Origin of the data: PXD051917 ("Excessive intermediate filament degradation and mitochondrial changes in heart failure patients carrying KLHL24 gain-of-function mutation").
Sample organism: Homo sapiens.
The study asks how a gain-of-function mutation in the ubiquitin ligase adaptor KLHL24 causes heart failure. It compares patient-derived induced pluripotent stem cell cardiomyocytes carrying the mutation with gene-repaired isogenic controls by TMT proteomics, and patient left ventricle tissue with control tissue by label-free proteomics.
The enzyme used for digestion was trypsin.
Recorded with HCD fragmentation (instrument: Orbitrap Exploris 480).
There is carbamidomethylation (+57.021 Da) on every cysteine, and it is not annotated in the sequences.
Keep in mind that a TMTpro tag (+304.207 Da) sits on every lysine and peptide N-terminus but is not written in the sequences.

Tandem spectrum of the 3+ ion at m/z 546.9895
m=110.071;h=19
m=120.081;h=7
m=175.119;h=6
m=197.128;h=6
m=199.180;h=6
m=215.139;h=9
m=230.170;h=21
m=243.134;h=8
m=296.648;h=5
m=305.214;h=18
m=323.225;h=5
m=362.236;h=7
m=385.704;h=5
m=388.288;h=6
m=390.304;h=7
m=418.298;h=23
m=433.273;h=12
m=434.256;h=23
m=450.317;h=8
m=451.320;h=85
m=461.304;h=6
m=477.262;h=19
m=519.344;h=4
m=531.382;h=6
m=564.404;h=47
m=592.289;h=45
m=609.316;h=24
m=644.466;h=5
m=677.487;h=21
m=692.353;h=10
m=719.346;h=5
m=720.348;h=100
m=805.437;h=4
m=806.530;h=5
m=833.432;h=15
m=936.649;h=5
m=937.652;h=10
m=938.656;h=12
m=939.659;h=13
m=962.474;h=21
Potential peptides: {"GDDQLELIK": "very high"}
Mass error: -1.1 ppm; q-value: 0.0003; Precursor neutral mass: 1637.947 Da; Stretches of unproven order: none
Assigned peaks:
720.348 → b4
451.320 → y1
564.404 → y2
592.289 → b3
962.474 → b6
677.487 → y3
477.262 → b2
305.214 → intact tag
833.432 → b5
692.353 → a4
215.139 → int. LE-CO
243.134 → int. LE
362.236 → b1
806.530 → y4
805.437 → a5